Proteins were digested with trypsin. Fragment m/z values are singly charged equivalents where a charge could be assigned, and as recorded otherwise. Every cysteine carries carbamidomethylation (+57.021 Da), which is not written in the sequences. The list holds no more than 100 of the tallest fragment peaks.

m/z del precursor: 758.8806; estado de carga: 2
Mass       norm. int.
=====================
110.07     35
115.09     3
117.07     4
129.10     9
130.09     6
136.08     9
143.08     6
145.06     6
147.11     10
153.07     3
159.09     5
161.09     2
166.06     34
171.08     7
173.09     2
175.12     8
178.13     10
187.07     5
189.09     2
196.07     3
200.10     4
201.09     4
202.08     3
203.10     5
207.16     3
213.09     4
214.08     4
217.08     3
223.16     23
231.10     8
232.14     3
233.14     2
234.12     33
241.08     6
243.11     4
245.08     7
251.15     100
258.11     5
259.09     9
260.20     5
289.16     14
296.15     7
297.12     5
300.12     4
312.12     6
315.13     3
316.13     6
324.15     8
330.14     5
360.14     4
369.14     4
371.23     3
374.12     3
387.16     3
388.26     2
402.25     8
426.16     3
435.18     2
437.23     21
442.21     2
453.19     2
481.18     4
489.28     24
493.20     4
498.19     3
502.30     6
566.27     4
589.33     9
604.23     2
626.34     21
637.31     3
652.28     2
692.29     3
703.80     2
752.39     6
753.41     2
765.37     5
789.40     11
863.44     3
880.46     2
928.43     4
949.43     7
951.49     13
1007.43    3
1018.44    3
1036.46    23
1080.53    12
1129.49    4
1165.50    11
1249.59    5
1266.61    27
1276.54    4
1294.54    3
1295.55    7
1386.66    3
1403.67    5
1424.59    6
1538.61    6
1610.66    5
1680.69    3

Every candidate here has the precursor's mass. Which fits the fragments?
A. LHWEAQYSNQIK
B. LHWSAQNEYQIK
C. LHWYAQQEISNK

Choice A (LHWEAQYSNQIK). b and y ions with a match: 16 for A, 9 for B and 6 for C.

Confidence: near certain, 99%
Annotated peaks: [(147.11, "y1"), (260.20, "y2"), (388.26, "y3"), (502.30, "y4"), (589.33, "y5"), (752.39, "y6"), (951.49, "y8"), (1080.53, "y9"), (1266.61, "y10"), (1403.67, "y11"), (251.15, "b2"), (437.23, "b3"), (566.27, "b4"), (637.31, "b5"), (765.37, "b6"), (928.43, "b7"), (129.10, "y1-H2O"), (130.09, "y1-NH3"), (371.23, "y3-NH3"), (1249.59, "y10-NH3"), (1386.66, "y11-NH3"), (233.14, "b2-H2O"), (223.16, "a2"), (173.09, "int. EA-CO"), (200.10, "int. AQ"), (201.09, "int. EA"), (202.08, "int. SN"), (243.11, "int. NQ"), (296.15, "int. HW-CO"), (316.13, "int. WE"), (324.15, "int. HW"), (435.18, "int. HWE-H2O"), (453.19, "int. HWE"), (493.20, "int. QYSN"), (110.07, "imm H"), (136.08, "imm Y"), (159.09, "imm W")]